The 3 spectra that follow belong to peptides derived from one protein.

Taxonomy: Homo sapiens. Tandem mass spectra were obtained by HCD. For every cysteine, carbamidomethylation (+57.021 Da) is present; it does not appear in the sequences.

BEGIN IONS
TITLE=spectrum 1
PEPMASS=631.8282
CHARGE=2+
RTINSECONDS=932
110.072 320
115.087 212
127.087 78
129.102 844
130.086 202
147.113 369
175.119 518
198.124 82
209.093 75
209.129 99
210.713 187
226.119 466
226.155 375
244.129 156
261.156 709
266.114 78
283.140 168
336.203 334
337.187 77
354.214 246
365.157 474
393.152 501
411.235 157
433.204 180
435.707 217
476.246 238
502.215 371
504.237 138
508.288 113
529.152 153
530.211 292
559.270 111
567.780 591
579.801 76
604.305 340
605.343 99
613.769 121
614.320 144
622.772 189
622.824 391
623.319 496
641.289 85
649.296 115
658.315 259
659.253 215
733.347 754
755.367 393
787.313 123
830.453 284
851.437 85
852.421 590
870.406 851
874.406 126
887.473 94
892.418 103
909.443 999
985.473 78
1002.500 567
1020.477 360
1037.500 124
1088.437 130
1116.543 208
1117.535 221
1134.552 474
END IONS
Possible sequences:
1. KPQGPPPQGDNK	99%
Fragment matches:
129.102 y1-H2O+
130.086 y1-NH3+
147.113 y1+
198.124 int(PQ-CO)
209.129 b2-NH3+
226.119 int(PQ)
226.155 b2+
244.129 y2-NH3+
261.156 y2+
283.140 int(PQG)
336.203 b3-H2O+
337.187 b3-NH3+
354.214 b3+
411.235 b4+
433.204 y4+
508.288 b5+
559.270 y11-NH3++
567.780 y11++
605.343 b6+
622.824 p-H2O++
623.319 p-NH3++
641.289 y6-NH3+
658.315 y6+
755.367 y7+
830.453 b8+
852.421 y8+
887.473 b9+
892.418 y9-NH3+
909.443 y9+
985.473 b10-NH3+
1002.500 b10+
1020.477 y10-NH3+
1037.500 y10+
1116.543 b11+
1117.535 y11-NH3+
1134.552 y11+

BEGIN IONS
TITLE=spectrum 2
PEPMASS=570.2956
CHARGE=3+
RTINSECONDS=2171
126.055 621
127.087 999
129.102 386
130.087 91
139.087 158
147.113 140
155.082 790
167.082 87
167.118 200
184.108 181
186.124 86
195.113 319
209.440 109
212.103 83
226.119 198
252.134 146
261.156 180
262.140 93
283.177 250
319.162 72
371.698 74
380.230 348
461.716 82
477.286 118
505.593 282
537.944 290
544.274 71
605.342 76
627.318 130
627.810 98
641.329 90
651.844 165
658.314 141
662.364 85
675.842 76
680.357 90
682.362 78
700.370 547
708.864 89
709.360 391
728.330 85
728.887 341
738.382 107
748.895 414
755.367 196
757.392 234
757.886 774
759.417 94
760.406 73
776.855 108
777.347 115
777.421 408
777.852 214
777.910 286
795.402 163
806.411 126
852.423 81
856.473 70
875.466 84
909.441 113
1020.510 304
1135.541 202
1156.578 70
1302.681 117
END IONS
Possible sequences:
1. PPPPGKPQ[+0.9840]GPPPQGDNK	99%
Fragment matches:
129.102 y1-H2O+
130.087 y1-NH3+
147.113 y1+
167.118 a2+
195.113 b2+
252.134 int(PPG)
261.156 y2+
283.177 int(PGK)
380.230 int(PPGK)
477.286 int(PPPGK)
505.593 y15+++
537.944 y16+++
658.314 y6+
709.360 y14++
755.367 y7+
757.886 y15++
806.411 y16++
852.423 y8+
909.441 y9+
1135.541 y11+

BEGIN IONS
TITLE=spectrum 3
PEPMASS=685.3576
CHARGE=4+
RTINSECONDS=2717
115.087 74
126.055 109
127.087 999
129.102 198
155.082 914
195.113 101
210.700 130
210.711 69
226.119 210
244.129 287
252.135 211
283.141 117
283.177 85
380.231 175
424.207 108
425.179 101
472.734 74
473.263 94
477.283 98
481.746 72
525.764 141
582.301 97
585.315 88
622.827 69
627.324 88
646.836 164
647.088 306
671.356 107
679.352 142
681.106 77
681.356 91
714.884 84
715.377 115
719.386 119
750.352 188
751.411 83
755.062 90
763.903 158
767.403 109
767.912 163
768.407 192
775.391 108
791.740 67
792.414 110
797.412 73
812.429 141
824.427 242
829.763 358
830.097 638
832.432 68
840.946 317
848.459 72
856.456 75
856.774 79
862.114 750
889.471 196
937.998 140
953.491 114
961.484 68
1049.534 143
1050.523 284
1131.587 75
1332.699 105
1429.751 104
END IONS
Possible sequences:
1. GPPPQGGNKPQGPPPPGKPQ[+0.9840]GPPPQGGSK	98%
Fragment matches:
127.087 a2+
129.102 y1-H2O+
155.082 b2+
195.113 int(PP)
226.119 int(PQ)
252.135 b3+
283.141 int(PQG)
283.177 int(PGK)
380.231 int(PPGK)
477.283 int(PPPGK)
525.764 y11++
582.301 int(PQGGNK)
646.836 y27++++
647.088 y27++++ isotope
681.106 p-NH3++++
681.356 p-NH3++++ isotope
715.377 y15++
755.062 b24+++
763.903 y16++
767.403 y8+
797.412 y25+++
812.429 y17++
824.427 y9+
829.763 y26+++
830.097 y26+++ isotope
832.432 y18-NH3++
840.946 y18++
862.114 y27+++
953.491 y20++
1050.523 y11+
1131.587 y24++
1332.699 y14+
1429.751 y15+

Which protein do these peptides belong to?
Basic salivary proline-rich protein 2 (PRB2, P02812).

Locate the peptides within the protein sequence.
PPPPGKPQGPPPQGDNK (153-169), KPQGPPPQGDNK (158-169), GPPPQGGNKPQGPPPPGKPQGPPPQGGSK (265-293).

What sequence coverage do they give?
They cover 11% of the protein, 46 of its 416 residues.